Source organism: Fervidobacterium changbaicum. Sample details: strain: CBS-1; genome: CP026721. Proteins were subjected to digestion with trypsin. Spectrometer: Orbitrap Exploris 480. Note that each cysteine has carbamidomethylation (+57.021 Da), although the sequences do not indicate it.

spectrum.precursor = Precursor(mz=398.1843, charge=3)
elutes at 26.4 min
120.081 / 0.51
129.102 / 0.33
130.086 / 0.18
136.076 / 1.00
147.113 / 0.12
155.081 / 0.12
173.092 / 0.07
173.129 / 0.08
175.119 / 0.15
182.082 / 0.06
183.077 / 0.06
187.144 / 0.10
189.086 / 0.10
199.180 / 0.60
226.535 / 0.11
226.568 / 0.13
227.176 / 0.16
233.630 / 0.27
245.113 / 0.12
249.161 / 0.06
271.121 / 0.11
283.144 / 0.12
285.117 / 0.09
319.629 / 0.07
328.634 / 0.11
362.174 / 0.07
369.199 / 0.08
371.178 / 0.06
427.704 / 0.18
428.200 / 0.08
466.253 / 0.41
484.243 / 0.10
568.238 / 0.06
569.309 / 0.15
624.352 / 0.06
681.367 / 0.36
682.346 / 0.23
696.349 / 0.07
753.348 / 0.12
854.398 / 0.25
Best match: EAYFSEPGHR - 0.45
What each peak is: 120.081 F immonium, 136.076 Y immonium, 173.092 a2+, 175.119 y1+, 183.077 b2-H2O+, 233.630 y4++, 369.199 y3+, 466.253 y4+